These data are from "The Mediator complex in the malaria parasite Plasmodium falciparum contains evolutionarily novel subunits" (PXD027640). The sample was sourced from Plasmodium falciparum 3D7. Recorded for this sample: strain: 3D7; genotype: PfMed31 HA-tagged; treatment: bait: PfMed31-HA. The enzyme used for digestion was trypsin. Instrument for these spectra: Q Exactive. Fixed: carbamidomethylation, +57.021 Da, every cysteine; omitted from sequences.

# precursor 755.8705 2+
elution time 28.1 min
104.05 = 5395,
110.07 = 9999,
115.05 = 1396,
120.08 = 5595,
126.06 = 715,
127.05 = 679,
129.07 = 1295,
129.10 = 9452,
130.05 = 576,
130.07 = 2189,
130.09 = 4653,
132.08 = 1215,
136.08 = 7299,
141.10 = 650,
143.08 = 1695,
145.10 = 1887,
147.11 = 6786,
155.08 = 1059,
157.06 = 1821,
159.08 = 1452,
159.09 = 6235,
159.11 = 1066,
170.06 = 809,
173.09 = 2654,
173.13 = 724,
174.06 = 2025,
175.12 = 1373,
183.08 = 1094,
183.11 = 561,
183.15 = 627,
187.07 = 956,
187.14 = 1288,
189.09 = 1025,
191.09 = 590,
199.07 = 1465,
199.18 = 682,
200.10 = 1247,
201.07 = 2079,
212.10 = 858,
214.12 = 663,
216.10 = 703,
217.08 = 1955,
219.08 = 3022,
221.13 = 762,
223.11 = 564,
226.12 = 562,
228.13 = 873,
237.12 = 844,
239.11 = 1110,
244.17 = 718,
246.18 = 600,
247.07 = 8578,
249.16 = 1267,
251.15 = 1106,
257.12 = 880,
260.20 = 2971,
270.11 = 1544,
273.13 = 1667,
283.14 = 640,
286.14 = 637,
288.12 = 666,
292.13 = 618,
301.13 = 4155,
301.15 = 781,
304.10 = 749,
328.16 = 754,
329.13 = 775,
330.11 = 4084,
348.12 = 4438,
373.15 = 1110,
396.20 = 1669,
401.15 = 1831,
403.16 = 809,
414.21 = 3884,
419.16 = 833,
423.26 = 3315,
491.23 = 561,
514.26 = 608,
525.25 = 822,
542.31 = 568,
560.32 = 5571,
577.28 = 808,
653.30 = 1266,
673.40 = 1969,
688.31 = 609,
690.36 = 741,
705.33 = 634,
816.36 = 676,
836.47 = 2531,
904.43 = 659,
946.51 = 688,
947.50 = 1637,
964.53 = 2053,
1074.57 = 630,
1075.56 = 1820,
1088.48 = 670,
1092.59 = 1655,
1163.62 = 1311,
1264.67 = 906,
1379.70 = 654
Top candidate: MDTAQQYIHYLK (confidence 0.99)
Molecular formula: C68H103N17O20S; Monoisotopic mass: 1509.7286 Da; Bonds covered: 11 of 11; From protein: Mediator of RNA polymerase II transcription subunit 14 (PF3D7_0709300, Q8IBZ6); Residues: 2174-2185; Taxon: Plasmodium falciparum; Neutral mass: 1509.726 Da
Identified fragments: y1 +K 147.11; y2 +L 260.20; y3 +Y 423.26; y4 +H 560.32; y5 +I 673.40; y6 +Y 836.47; y7 +Q 964.53; y8 +Q 1092.59; y9 +A 1163.62; y10 +T 1264.67; y11 +D 1379.70; b2 +MD 247.07; b3 +T 348.12; b4 +A 419.16; b9 1088.48; y1-H2O 129.10; y1-NH3 130.09; y4-H2O 542.31; y7-NH3 947.50; y8-NH3 1075.56; b3-H2O 330.11; b4-H2O 401.15; a2 219.08; int TA-CO 145.10; int TA-H2O 155.08; int TA 173.09; int DT-CO 189.09; int DT-H2O 199.07; int AQ 200.10; int DT 217.08; int IH 251.15; int QQ 257.12; int DTA-H2O 270.11; int HY-CO 273.13; int TAQ-H2O 283.14; int DTA 288.12; int QY 292.13; int HY 301.13; int TAQ 301.15; int AQQ 328.16; int YIH 414.21; int AQQY 491.23; int YIHY 577.28; M immonium 104.05; H immonium 110.07; Y immonium 136.08